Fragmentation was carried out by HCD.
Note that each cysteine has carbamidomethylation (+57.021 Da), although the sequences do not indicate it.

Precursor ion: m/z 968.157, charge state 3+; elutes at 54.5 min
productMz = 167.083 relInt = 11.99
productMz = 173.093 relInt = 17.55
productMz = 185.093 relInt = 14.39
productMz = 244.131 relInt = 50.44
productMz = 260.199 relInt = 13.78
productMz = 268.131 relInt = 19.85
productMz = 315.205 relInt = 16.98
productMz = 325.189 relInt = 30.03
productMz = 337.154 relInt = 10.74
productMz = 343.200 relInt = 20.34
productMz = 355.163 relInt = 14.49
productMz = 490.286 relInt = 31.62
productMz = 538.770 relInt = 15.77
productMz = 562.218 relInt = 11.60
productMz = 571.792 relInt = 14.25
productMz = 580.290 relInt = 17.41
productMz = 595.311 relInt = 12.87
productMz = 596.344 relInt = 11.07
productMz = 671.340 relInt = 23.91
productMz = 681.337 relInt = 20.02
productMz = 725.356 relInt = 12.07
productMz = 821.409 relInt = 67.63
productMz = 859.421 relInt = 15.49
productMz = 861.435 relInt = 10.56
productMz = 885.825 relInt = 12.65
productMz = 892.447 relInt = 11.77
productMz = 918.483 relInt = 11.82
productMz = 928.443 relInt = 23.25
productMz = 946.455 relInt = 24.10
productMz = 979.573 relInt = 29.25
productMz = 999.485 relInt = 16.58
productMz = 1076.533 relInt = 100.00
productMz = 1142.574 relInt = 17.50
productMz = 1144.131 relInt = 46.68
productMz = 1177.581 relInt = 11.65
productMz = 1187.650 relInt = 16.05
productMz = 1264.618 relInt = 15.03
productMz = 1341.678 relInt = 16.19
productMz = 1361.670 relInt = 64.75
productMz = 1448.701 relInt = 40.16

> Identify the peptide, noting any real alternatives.
TAAVGGSSLDSPVQAISPSTPSAPEGYDLK
Confidence: 99%

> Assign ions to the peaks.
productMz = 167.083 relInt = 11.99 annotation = SP-H2O internal
productMz = 173.093 relInt = 17.55 annotation = b2
productMz = 185.093 relInt = 14.39 annotation = SP internal
productMz = 244.131 relInt = 50.44 annotation = b3
productMz = 260.199 relInt = 13.78 annotation = y2
productMz = 268.131 relInt = 19.85 annotation = ?
productMz = 315.205 relInt = 16.98 annotation = a4
productMz = 325.189 relInt = 30.03 annotation = b4-H2O
productMz = 337.154 relInt = 10.74 annotation = ?
productMz = 343.200 relInt = 20.34 annotation = b4
productMz = 355.163 relInt = 14.49 annotation = APEG internal
productMz = 490.286 relInt = 31.62 annotation = ?
productMz = 538.770 relInt = 15.77 annotation = y10²⁺
productMz = 562.218 relInt = 11.60 annotation = PEGYD internal
productMz = 571.792 relInt = 14.25 annotation = ?
productMz = 580.290 relInt = 17.41 annotation = y11-H2O²⁺
productMz = 595.311 relInt = 12.87 annotation = y5
productMz = 596.344 relInt = 11.07 annotation = PVQAIS internal
productMz = 671.340 relInt = 23.91 annotation = ?
productMz = 681.337 relInt = 20.02 annotation = y13²⁺
productMz = 725.356 relInt = 12.07 annotation = ?
productMz = 821.409 relInt = 67.63 annotation = y7
productMz = 859.421 relInt = 15.49 annotation = b10
productMz = 861.435 relInt = 10.56 annotation = ?
productMz = 885.825 relInt = 12.65 annotation = ?
productMz = 892.447 relInt = 11.77 annotation = y8
productMz = 918.483 relInt = 11.82 annotation = ?
productMz = 928.443 relInt = 23.25 annotation = b11-H2O
productMz = 946.455 relInt = 24.10 annotation = b11
productMz = 979.573 relInt = 29.25 annotation = ?
productMz = 999.485 relInt = 16.58 annotation = ?
productMz = 1076.533 relInt = 100.00 annotation = y10
productMz = 1142.574 relInt = 17.50 annotation = b13
productMz = 1144.131 relInt = 46.68 annotation = ?
productMz = 1177.581 relInt = 11.65 annotation = y11
productMz = 1187.650 relInt = 16.05 annotation = ?
productMz = 1264.618 relInt = 15.03 annotation = y12
productMz = 1341.678 relInt = 16.19 annotation = b15
productMz = 1361.670 relInt = 64.75 annotation = y13
productMz = 1448.701 relInt = 40.16 annotation = y14

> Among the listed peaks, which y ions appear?
y2, y5, y7, y8, y10, y11, y12, y13 and y14.